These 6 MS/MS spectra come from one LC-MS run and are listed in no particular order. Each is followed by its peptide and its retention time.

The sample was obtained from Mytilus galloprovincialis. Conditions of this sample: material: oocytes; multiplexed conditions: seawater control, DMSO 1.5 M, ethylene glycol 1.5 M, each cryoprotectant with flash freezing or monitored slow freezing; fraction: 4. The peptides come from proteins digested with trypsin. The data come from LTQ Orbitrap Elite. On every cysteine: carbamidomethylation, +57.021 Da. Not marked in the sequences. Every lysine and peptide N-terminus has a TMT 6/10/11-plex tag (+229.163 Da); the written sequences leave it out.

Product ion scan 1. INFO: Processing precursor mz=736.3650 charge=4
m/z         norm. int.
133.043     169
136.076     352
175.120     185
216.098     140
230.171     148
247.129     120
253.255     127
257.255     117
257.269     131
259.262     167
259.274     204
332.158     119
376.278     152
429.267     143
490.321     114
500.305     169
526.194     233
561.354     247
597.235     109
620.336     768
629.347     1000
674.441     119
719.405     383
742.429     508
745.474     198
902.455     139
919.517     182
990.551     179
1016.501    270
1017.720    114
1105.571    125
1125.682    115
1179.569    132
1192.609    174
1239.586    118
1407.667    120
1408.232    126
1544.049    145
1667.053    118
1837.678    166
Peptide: QAAEICNYLDQSQSDASLVSAISSR
Match confidence: 99%
Interpreted peaks:
m/z 629.347: b4
m/z 620.336: y6
m/z 742.429: b5
m/z 719.405: y7
m/z 136.076: imm. Y
m/z 1016.501: b7
m/z 175.120: y1
m/z 919.517: y9
m/z 990.551: y10
m/z 1192.609: y12
m/z 133.043: imm. C(cam)
m/z 500.305: b3
m/z 230.171: cleaved tag
m/z 429.267: b2
m/z 216.098: int QS
m/z 902.455: b6
m/z 1179.569: b8
m/z 1105.571: y11
m/z 1407.667: b10
m/z 332.158: y3-NH3
Retention time: 158.8 min

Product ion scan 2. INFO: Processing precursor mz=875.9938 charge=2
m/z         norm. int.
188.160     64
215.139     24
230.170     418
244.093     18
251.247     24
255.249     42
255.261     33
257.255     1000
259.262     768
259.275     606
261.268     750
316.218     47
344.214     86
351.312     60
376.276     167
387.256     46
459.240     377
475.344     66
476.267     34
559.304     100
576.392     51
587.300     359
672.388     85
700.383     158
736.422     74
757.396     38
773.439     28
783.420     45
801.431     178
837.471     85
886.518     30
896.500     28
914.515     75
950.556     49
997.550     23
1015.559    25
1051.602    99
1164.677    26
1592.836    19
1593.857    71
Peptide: NDQITLTCTVK
Match confidence: 99%
Interpreted peaks:
m/z 230.170: cleaved tag
m/z 459.240: b2
m/z 587.300: b3
m/z 801.431: b5
m/z 376.276: y1
m/z 700.383: b4
m/z 559.304: a3
m/z 1051.602: y7
m/z 344.214: b1
m/z 672.388: a4
m/z 837.471: y5
m/z 914.515: b6
m/z 736.422: y4
m/z 475.344: y2
m/z 576.392: y3
m/z 950.556: y6
m/z 316.218: a1
m/z 783.420: b5-H2O
m/z 886.518: a6
m/z 896.500: b6-H2O
m/z 773.439: a5
m/z 1164.677: y8
m/z 1015.559: b7
m/z 997.550: b7-H2O
Retention time: 103.8 min

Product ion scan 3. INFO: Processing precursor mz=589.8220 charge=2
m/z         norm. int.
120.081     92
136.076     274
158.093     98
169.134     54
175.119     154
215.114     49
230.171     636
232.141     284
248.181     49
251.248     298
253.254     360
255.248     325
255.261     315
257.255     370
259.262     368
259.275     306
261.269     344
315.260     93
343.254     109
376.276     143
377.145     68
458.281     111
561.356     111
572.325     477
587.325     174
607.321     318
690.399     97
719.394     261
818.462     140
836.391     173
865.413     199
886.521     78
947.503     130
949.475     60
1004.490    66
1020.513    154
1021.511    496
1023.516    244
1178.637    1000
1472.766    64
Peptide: INDFVEGR
Match confidence: 99%
Interpreted peaks:
m/z 1178.637: precursor
m/z 230.171: cleaved tag
m/z 572.325: b3
m/z 607.321: y5
m/z 232.141: y2
m/z 719.394: b4
m/z 836.391: y7
m/z 175.119: y1
m/z 818.462: b5
m/z 947.503: b6
m/z 343.254: b1
m/z 158.093: y1-NH3
m/z 315.260: a1
m/z 120.081: imm. F
m/z 377.145: int NDF
m/z 215.114: y2-NH3
Retention time: 102.4 min

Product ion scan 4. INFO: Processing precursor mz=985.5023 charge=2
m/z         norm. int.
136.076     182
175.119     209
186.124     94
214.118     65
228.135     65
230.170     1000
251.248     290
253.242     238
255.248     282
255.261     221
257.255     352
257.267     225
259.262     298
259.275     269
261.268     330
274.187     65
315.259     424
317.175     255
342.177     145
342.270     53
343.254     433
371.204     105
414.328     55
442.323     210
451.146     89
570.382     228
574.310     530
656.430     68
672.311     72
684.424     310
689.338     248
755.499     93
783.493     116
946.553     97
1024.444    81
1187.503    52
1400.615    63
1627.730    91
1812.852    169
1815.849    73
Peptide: IVQNVYYGDDWNVR
Match confidence: 99%
Interpreted peaks:
m/z 230.170: cleaved tag
m/z 574.310: y4
m/z 343.254: b1
m/z 315.259: a1
m/z 684.424: b4
m/z 689.338: y5
m/z 570.382: b3
m/z 442.323: b2
m/z 175.119: y1
m/z 136.076: imm. Y
m/z 342.177: int VQN
m/z 783.493: b5
m/z 371.204: y3-NH3
m/z 946.553: b6
m/z 186.124: int NV-CO
m/z 755.499: a5
m/z 451.146: int YGDD
m/z 1024.444: y8
m/z 672.311: y5-NH3
m/z 656.430: a4
m/z 228.135: int VQ
m/z 274.187: y2
m/z 214.118: int NV
m/z 1400.615: y11
m/z 414.328: a2
m/z 1187.503: y9
Retention time: 134.9 min

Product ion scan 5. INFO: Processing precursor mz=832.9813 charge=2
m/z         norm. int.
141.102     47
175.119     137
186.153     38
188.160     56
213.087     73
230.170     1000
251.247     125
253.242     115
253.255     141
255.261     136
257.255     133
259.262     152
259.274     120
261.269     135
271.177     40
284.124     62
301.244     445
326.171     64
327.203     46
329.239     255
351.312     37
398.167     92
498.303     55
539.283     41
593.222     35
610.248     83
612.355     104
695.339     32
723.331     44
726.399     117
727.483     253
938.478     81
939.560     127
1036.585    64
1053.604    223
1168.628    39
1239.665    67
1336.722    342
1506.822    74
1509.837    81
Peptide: VPADNPDLVNIIR
Match confidence: 99%
Interpreted peaks:
m/z 230.170: cleaved tag
m/z 301.244: a1
m/z 1336.722: y12
m/z 329.239: b1
m/z 727.483: y6
m/z 1053.604: y9
m/z 175.119: y1
m/z 939.560: y8
m/z 726.399: b5
m/z 612.355: b4
m/z 398.167: int PADN
m/z 610.248: int PADNPD
m/z 938.478: b7
m/z 213.087: int PD
m/z 1239.665: y11
m/z 1036.585: y9-NH3
m/z 326.171: int PDL
m/z 284.124: int PAD
m/z 498.303: y4-NH3
m/z 327.203: int LVN
m/z 539.283: int PDLVN
m/z 271.177: y2-NH3
m/z 1168.628: y10
Retention time: 133.8 min

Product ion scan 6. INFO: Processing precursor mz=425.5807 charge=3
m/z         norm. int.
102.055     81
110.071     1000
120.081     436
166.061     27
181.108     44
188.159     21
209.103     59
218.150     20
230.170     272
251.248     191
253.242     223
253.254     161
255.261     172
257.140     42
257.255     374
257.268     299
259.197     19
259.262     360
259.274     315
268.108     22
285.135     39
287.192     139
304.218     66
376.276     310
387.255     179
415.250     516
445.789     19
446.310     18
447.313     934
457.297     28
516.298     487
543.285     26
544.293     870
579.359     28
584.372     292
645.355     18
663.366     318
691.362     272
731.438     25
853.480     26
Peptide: GQEFHAK
Match confidence: 99%
Interpreted peaks:
m/z 110.071: imm. H
m/z 447.313: y2
m/z 544.293: b3
m/z 415.250: b2
m/z 516.298: a3
m/z 120.081: imm. F
m/z 663.366: a4
m/z 376.276: y1
m/z 584.372: y3
m/z 230.170: cleaved tag
m/z 691.362: b4
m/z 387.255: a2
m/z 287.192: b1
m/z 102.055: imm. E
m/z 209.103: int HA
m/z 181.108: int HA-CO
m/z 257.140: int FH-CO
m/z 285.135: int FH
m/z 731.438: y4
m/z 259.197: a1
Retention time: 54.1 min